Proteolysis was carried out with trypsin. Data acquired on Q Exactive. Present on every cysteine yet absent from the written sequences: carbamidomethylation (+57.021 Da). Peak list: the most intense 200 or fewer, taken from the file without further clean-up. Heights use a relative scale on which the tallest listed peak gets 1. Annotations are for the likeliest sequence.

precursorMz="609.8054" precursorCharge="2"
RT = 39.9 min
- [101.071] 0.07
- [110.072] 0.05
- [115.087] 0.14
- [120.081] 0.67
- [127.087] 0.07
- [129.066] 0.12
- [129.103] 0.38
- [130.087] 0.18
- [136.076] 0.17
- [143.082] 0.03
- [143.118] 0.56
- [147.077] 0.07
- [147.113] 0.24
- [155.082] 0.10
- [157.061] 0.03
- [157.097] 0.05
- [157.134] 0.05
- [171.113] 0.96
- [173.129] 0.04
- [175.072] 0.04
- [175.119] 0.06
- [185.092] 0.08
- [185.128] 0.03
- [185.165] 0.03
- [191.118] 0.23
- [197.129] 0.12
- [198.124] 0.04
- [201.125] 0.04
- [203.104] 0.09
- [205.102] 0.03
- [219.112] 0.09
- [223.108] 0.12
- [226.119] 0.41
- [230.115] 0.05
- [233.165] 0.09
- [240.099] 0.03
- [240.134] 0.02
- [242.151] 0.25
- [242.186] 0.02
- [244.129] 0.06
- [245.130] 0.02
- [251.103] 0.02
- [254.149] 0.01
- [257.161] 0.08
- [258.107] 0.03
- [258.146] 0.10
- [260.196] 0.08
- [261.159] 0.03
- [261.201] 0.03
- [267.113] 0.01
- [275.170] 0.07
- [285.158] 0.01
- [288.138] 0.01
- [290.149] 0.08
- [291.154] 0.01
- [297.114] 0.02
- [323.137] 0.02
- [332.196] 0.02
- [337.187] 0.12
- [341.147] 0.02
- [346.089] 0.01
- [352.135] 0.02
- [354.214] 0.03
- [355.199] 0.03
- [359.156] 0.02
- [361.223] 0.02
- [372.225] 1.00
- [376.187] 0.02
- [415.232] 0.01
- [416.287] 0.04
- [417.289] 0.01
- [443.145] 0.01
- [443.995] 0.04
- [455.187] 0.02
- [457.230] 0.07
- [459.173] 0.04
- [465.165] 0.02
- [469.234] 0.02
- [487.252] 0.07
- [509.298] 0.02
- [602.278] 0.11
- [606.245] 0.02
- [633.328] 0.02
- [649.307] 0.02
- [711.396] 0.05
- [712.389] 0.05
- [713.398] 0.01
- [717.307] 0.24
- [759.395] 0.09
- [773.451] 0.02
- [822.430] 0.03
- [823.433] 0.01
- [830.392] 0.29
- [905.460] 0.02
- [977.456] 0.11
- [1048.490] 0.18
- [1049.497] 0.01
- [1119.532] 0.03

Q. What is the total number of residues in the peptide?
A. A total of 11 residues.

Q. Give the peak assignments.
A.
| m/z | ion |
|---|---|
| 147.113 | y1+ |
| 275.170 | y2+ |
| 372.225 | y3+ |
| 487.252 | y4+ |
| 602.278 | y5+ |
| 717.307 | y6+ |
| 359.156 | y6++ |
| 830.392 | y7+ |
| 977.456 | y8+ |
| 1048.490 | y9+ |
| 1119.532 | y10+ |
| 171.113 | b2+ |
| 242.151 | b3+ |
| 129.103 | y1-H2O+ |
| 130.087 | y1-NH3+ |
| 257.161 | y2-H2O+ |
| 258.146 | y2-NH3+ |
| 354.214 | y3-H2O+ |
| 355.199 | y3-NH3+ |
| 143.118 | a2+ |
| 115.087 | int(AA-CO) |
| 143.082 | int(AA) |
| 191.118 | int(AF-CO) |
| 198.124 | int(PQ-CO) |
| 219.112 | int(AF) |
| 226.119 | int(PQ) |
| 233.165 | int(FL-CO) |
| 261.159 | int(FL) |
| 290.149 | int(AAF) |
| 332.196 | int(AFL) |
| 341.147 | int(DPQ) |
| 346.089 | int(DDD) |
| 376.187 | int(FLD) |
| 443.145 | int(DDDP) |
| 459.173 | int(LDDD) |
| 101.071 | immonium Q |
| 120.081 | immonium F |
| 291.154 | int(AAF) iso1 |
| 1049.497 | y9+ iso1 |

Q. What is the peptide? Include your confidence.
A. VAAFLDDDPQK, 0.99

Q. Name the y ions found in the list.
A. y1, y2, y3, y4, y5, y6, y7, y8, y9 and y10.

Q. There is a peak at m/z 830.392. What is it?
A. The peak at m/z 830.392 is the ion y7+, which here means the last 7 residues (LDDDPQK), charge 1+.

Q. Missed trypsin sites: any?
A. None present.

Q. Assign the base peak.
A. m/z 372.225 = y3+; the last 3 residues (PQK), charge 1+.